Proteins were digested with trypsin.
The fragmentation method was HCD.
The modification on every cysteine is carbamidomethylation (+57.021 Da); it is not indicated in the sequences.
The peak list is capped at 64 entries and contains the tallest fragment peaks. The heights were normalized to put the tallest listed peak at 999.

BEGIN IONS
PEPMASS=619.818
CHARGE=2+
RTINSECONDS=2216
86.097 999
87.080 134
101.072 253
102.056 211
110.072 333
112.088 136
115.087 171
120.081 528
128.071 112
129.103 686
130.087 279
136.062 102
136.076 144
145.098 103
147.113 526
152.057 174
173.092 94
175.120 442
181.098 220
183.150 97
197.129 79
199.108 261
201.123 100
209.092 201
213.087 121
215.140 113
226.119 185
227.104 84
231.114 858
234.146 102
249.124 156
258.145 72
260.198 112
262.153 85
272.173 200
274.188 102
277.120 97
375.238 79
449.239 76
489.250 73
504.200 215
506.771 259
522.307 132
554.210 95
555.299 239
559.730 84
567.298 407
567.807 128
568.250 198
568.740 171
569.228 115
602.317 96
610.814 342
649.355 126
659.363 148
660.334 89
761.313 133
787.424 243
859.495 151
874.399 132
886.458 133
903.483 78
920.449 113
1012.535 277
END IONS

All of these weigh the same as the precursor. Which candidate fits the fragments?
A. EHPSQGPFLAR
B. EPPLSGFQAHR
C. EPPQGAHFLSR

C fits best.

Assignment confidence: 99%
Marked peaks: 86.097 (imm(L/I)); 101.072 (imm(Q)); 102.056 (a(1)); 110.072 (imm(H)); 112.088 (imm(R-NH3)); 120.081 (imm(F)); 175.120 (y(1)); 199.108 (a(2)); 209.092 (b(2)-H2O); 227.104 (b(2)); 262.153 (y(2)); 375.238 (y(3)); 449.239 (y(8)-H2O++); 489.250 (b(9)++); 506.771 (y(9)++); 522.307 (y(4)); 555.299 (y(10)++); 610.814 (precursor-H2O++); 659.363 (y(5)); 787.424 (y(7)); 1012.535 (y(9))